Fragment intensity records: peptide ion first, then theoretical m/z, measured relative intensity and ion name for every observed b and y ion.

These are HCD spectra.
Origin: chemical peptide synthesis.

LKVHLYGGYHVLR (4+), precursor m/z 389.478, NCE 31
175.119 67 y(1)
239.660 6 b(4)++
242.186 4 b(2)
262.669 65 y(4)++
288.203 49 y(2)
296.202 4 b(5)++
341.255 2 b(3)
344.200 10 y(5)++
372.711 12 y(6)++
387.271 96 y(3)
401.222 71 y(7)++
405.552 100 y(10)+++
434.756 4 b(8)++
438.575 20 y(11)+++
478.314 24 b(4)
481.274 49 y(12)+++
482.754 73 y(8)++
524.330 47 y(4)
539.296 24 y(9)++
607.825 31 y(10)++
657.359 4 y(11)++
687.394 6 y(5)
744.415 10 y(6)
801.437 51 y(7)
868.504 4 b(8)
964.500 31 y(8)
1077.584 10 y(9)

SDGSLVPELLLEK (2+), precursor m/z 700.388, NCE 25
203.066 4 b(2)
260.088 4 b(3)
276.155 1 y(2)
347.120 5 b(4)
389.239 2 y(3)
421.255 2 y(7)++
460.204 11 b(5)
502.324 2 y(4)
559.272 16 b(6)
841.503 100 y(7)
940.571 26 y(8)
1053.655 10 y(9)
1140.688 2 y(10)
1197.709 5 y(11)

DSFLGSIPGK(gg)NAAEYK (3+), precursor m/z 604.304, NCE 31
147.113 4 y(1)
203.066 7 b(2)
310.176 10 y(2)
350.135 9 b(3)
439.219 2 y(3)
463.219 2 b(4)
510.256 3 y(4)
546.278 100 y(9)++
581.293 3 y(5)
602.820 7 y(10)++
674.846 9 y(12)++
695.336 7 y(6)
731.388 5 y(13)++
937.474 2 y(7)
994.495 5 y(8)
1091.548 37 y(9)

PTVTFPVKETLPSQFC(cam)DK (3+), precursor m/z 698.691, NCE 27
147.113 3 y(1)
199.108 17 b(2)
298.176 6 b(3)
399.224 7 b(4)
422.170 4 y(3)
441.195 39 y(7)++
497.737 3 y(8)++
500.279 6 b(9)++
546.292 12 b(5)
550.803 10 b(10)++
569.239 5 y(4)
607.345 4 b(11)++
676.829 8 y(11)++
697.297 3 y(5)
742.413 6 b(7)
774.890 31 y(13)++
784.329 9 y(6)
848.424 18 y(14)++
881.382 100 y(7)
898.948 27 y(15)++
948.482 36 y(16)++
994.466 8 y(8)
999.006 29 y(17)++
1095.514 8 y(9)
1100.599 7 b(10)
1213.683 10 b(11)
1224.557 7 y(10)
1352.651 3 y(11)

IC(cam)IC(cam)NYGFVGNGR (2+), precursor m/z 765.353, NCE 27
175.119 14 y(1)
232.140 9 y(2)
274.122 100 b(2)
346.183 5 y(3)
387.206 23 b(3)
403.205 48 y(4)
502.273 24 y(5)
572.254 7 y(10)++
628.796 8 y(11)++
649.342 14 y(6)
706.363 89 y(7)
708.811 13 y(12)++
824.343 7 b(6)
869.426 41 y(8)
983.469 35 y(9)
1143.500 79 y(10)
1256.584 64 y(11)

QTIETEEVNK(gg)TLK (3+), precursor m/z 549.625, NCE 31
147.113 37 y(1)
230.114 12 b(2)
260.197 13 y(2)
343.198 3 b(3)
359.216 5 y(5)++
361.245 25 y(3)
408.751 9 y(6)++
472.240 11 b(4)
473.272 5 y(7)++
537.793 5 y(8)++
573.288 3 b(5)
588.317 22 y(9)++
603.382 32 y(4)
652.838 14 y(10)++
702.330 5 b(6)
709.380 6 y(11)++
717.425 100 y(5)
816.494 41 y(6)
831.373 6 b(7)
945.536 30 y(7)
1074.579 8 y(8)
1175.627 6 y(9)

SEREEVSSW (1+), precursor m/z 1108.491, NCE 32
217.082 33 b(2)
292.129 23 y(2)
373.183 48 b(3)
502.226 25 b(4)
631.268 100 b(5)
730.337 24 b(6)
817.369 16 b(7)
892.416 81 y(7)
904.401 41 b(8)

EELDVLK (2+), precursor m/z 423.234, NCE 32
147.113 72 y(1)
259.092 8 b(2)
260.197 85 y(2)
294.192 6 y(5)++
359.265 46 y(3)
474.292 100 y(4)
487.203 2 b(4)
587.376 77 y(5)
716.419 9 y(6)

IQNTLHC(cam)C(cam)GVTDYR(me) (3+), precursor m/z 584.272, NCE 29
189.135 6 y(1)
242.150 31 b(2)
352.198 100 y(2)
356.193 1 b(3)
457.241 2 b(4)
467.225 5 y(3)
522.716 4 y(8)++
568.273 22 y(4)
591.245 34 y(9)++
647.787 13 y(10)++
667.341 2 y(5)
698.311 11 y(11)++
724.362 12 y(6)
755.332 84 y(12)++
819.362 23 y(13)++
884.393 11 y(7)
1044.424 19 y(8)
1181.483 12 y(9)

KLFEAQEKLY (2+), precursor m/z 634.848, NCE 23
182.081 4 y(1)
242.186 8 b(2)
295.165 19 y(2)
389.255 4 b(3)
423.260 8 y(3)
487.769 8 b(8)++
518.297 4 b(4)
544.311 100 b(9)++
717.393 8 b(6)
751.398 8 y(6)
846.436 27 b(7)
880.441 4 y(7)
974.531 31 b(8)
1027.510 23 y(8)
1140.594 12 y(9)

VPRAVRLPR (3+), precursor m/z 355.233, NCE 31
175.119 100 y(1)
272.172 36 y(2)
320.716 7 y(5)++
340.222 57 b(6)++
356.235 43 y(6)++
385.256 43 y(3)
396.764 7 b(7)++
424.267 7 b(4)
445.290 7 b(8)++
482.812 57 y(8)++

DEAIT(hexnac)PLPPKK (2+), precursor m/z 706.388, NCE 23
147.113 12 y(1)
245.077 39 b(2)
316.114 100 b(3)
429.198 55 b(4)
469.313 76 y(4)
548.834 5 y(8)++
584.353 21 y(9)++
648.874 15 y(10)++
679.450 99 y(6)
983.577 50 y(7)
1096.661 7 y(8)
1167.698 12 y(9)

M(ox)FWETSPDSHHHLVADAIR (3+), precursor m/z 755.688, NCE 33
175.119 36 y(1)
288.203 3 y(2)
295.111 64 b(2)
359.240 64 y(3)
447.761 6 y(8)++
474.267 9 y(4)
481.190 58 b(3)
516.291 21 y(9)++
545.304 23 y(5)
584.820 5 y(10)++
610.233 11 b(4)
628.336 50 y(11)++
644.373 41 y(6)
685.850 6 y(12)++
734.376 100 y(13)++
757.457 48 y(7)
777.892 59 y(14)++
828.416 92 y(15)++
892.937 76 y(16)++
894.516 86 y(8)
985.977 77 y(17)++
1031.574 58 y(9)
1059.511 9 y(18)++
1255.665 5 y(11)
1467.745 5 y(13)